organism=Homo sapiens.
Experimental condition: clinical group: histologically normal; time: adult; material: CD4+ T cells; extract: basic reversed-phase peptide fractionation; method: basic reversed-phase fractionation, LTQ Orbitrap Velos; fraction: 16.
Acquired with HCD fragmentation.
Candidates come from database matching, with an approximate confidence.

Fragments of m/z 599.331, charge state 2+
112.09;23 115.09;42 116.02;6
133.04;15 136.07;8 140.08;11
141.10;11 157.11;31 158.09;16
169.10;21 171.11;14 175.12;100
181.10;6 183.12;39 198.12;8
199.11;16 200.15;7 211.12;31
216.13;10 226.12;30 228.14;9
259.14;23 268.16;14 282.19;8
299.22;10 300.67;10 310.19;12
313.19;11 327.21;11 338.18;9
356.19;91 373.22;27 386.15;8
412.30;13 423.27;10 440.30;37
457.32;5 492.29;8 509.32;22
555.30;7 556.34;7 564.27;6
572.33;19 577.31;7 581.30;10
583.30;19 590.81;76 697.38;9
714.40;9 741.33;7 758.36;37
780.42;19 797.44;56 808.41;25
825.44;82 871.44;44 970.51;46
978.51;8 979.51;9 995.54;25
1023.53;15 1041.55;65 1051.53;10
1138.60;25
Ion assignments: 175.12: y1; 356.19: y3-NH3; 825.44: b7; 590.81: prec-NH3++; 1041.55: y9; 797.44: a7; 970.51: y8; 871.44: y7; 440.30: b4; 758.36: y6; 211.12: b2-NH3; 157.11: y1-H2O; 226.12: internal-PQ; 373.22: y3; 995.54: a9; 808.41: b7-NH3; 112.09: imm R-NH3; 259.14: y2-NH3; 583.30: b5-NH3; 158.09: y1-NH3; 199.11: internal-PT; 1023.53: b9; 133.04: imm C(cam); 171.11: internal-AV; 412.30: a4; 310.19: b3-NH3; 327.21: b3; 581.30: y5-NH3; 299.22: a3; 423.27: b4-NH3; 300.67: b5++; 697.38: b6; 228.14: b2; 198.12: internal-PQ-CO; 386.15: internal-C[Carbamidomethyl]PQ; 741.33: y6-NH3; 200.15: a2; 181.10: internal-PT-H2O
Putative peptide: RAVLC[Carbamidomethyl]PQPTR
Chance of being right: 99%
Modified residues: carbamidomethylation on C5 | Chemical formula: C50H88N18O14S | Theoretical neutral mass: 1196.6448 Da | Intensity explained: 75% | Bond coverage: 8 of 9 | From protein: Ras-related C3 botulinum toxin substrate 2 (RAC2, P15153) | Residues whose order the peaks leave open: P8-T9